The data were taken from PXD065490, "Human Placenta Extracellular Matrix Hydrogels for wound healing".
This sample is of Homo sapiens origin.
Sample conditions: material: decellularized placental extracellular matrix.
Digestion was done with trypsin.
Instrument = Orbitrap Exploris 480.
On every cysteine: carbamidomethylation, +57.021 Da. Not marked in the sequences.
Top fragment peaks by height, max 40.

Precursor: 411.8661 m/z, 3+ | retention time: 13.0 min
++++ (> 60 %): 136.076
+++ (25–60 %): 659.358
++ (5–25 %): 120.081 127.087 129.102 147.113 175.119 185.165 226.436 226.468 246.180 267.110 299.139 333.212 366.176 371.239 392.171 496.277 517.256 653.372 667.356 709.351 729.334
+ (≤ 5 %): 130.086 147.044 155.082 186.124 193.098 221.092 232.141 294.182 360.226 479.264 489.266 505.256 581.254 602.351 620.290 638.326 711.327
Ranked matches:
1) CRISPDLCGR - very likely
Modifications: only the fixed ones; Calculated monoisotopic mass: 1232.5754 Da; Mass error: +0.9 ppm; Cleavage: one end was not made by the enzyme; Order taken from the database: C1-S4, P5-D6
Interpreted peaks: 175.119 = y1; 232.141 = y2; 392.171 = y3; 505.256 = y4; 517.256 = b4; 729.334 = b6; 711.327 = b6-H2O